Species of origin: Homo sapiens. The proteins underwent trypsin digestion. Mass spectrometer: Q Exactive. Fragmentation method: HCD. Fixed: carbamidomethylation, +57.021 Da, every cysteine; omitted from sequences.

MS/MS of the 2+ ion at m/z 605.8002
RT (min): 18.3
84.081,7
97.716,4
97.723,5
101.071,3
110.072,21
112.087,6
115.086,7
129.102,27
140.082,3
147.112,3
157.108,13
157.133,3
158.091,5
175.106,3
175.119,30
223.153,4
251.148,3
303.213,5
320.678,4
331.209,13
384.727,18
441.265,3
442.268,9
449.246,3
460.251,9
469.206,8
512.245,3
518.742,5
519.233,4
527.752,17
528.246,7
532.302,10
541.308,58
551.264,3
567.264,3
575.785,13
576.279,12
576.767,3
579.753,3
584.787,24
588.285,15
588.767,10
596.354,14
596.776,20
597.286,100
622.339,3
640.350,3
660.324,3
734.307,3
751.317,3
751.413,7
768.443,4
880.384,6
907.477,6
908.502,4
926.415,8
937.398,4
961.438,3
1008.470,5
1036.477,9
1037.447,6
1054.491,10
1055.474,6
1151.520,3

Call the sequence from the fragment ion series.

Neutral precursor mass: 1209.586 Da, from m/z 605.8002 at charge 2+.

y ladder from the C-terminus, baseline water + proton = 19.018:
y1 175.119: +156.101 = R
y 331.209: +156.090 = a mass that would fit R, or G + V
y 460.251: +129.042 = E
y 660.324: +200.073 = a mass that would fit A + E
y 926.415: +266.091 = a mass that would fit E + H
y 1054.491: +128.076 = Q
Subtract the last y ion from the whole peptide (MH+): 156.10 = R

b series, reading in from the N-terminus, initial value a proton (1.007):
b 551.264: +550.257 = a gap that this step does not resolve
b 880.384: +329.120 = a gap that this step does not resolve
b 937.398: +57.014 = G
b 1036.477: +99.079 = V
Difference between MH+ less water and the last b ion: 156.11 = R

Combined: RQ<gap 266.091><gap 200.073>EGVR. These steps give only the mass of each gap.

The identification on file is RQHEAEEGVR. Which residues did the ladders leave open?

266.091 = HE (calculated 266.102)
200.073 = AE (calculated 200.080)
Total: 1209.585 Da calculated, 1209.586 Da from the precursor.

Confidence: 99%
Ions assigned: 101.071 [imm Q], 110.072 [imm H], 112.087 [imm R-NH3], 157.108 [y1-H2O], 158.091 [y1-NH3], 175.119 [y1], 331.209 [y3], 460.251 [y4], 469.206 [b8^2], 518.742 [b9^2], 519.233 [y9-NH3^2], 527.752 [y9^2], 551.264 [b4], 597.286 [precursor-NH3^2], 660.324 [y6], 734.307 [b6-NH3], 880.384 [b7], 926.415 [y8], 937.398 [b8], 1036.477 [b9], 1037.447 [y9-NH3], 1054.491 [y9]